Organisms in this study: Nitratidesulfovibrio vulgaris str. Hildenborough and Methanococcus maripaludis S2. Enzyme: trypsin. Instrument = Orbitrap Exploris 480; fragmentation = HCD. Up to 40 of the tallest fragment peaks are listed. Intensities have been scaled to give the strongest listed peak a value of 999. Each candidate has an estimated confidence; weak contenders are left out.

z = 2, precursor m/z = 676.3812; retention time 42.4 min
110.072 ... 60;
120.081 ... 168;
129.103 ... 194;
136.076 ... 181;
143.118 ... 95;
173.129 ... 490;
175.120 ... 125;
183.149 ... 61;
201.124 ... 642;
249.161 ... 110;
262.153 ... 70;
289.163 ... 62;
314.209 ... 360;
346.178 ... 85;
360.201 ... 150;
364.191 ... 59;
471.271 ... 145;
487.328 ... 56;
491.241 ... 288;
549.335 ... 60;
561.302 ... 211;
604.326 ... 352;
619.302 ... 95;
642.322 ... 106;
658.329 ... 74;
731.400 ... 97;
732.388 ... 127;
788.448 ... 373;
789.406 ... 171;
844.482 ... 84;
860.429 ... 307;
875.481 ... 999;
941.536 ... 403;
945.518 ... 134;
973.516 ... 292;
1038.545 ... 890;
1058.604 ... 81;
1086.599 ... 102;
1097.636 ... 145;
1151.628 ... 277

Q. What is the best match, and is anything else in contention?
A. SLLYSLALMANR [confident, 99%]

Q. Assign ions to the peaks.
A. imm. Y = 136.076, a2 = 173.129, y1 = 175.120, b2 = 201.124, y2 = 289.163, b3 = 314.209, y3 = 360.201, y4 = 491.241, y5 = 604.326, y7 = 788.448, y8 = 875.481, y9 = 1038.545, y10 = 1151.628
Likely also present: RGLEGEFALLPLEDGGLLK (3+, m/z 676.38): y5 = 487.328, b6 = 642.322, y7 = 731.400, y8 = 844.482, b8 = 860.429, y9 = 941.536, b9 = 973.516, b10 = 1086.599